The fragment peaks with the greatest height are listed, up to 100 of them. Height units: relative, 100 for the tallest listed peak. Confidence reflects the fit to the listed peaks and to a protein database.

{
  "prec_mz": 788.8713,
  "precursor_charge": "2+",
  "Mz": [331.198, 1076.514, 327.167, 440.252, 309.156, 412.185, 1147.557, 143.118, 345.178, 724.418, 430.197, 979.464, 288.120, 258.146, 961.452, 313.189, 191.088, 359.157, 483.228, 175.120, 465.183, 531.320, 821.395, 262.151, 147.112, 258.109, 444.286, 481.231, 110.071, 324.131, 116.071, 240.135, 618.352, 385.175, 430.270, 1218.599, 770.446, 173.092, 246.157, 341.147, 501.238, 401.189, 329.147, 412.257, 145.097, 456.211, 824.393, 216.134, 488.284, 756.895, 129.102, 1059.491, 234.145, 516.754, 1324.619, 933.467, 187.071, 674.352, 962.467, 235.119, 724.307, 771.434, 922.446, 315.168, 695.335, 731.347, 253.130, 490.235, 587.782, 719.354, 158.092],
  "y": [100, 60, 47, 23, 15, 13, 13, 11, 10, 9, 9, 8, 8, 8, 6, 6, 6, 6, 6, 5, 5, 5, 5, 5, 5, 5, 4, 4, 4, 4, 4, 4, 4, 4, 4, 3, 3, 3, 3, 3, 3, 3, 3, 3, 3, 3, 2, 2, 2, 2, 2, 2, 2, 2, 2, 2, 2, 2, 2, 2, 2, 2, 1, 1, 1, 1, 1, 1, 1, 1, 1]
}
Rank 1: TADAAAPGTPGREEHP
Estimated confidence: 99%
Modifications: none; Molecular formula: C65H101N21O25; Theoretical neutral mass: 1575.7277 Da; Share of listed intensity explained: 45%; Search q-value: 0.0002; Source protein: Shikimate kinase (aroK, A0ABY3ZAC2); Protein's organism: Streptomyces rimosus
Peak assignments:
110.07 imm H
116.07 y1
145.10 a2
173.09 b2
235.12 y2-H2O
240.14 internal AAP
253.13 y2
258.11 internal ADA
288.12 b3
327.17 internal APGT
329.15 internal ADAA
341.15 b4-H2O
359.16 b4
412.19 b5-H2O
430.20 b5
481.23 y9-H2O^2+
483.23 b6-H2O
490.24 y9^2+
501.24 b6
731.35 b15^2+
821.40 y7
922.45 y8
961.45 y9-H2O
979.46 y9
1059.49 y10-NH3
1076.51 y10
1147.56 y11
1218.60 y12
1324.62 b14

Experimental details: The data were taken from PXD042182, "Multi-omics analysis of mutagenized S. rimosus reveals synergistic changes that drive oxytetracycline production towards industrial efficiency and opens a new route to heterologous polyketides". The sample comes from Streptomyces rimosus subsp. rimosus. Multi-omics comparison of wild-type Streptomyces rimosus with a classical-mutagenesis oxytetracycline hyperproducer, and a derivative in which the oxytetracycline cluster was deleted, grown in mannitol minimal medium. Label-free proteomes were taken during the oxytetracycline production phase (24 h) in biological triplicates. The runs here are MaxQuant peak-list partitions that each contain spectra from all samples. Sample details: material: cells. Digested with trypsin. MS/MS acquired on Q Exactive HF. Multiply charged fragments may be listed at their singly charged m/z, since the data were charge-deconvoluted.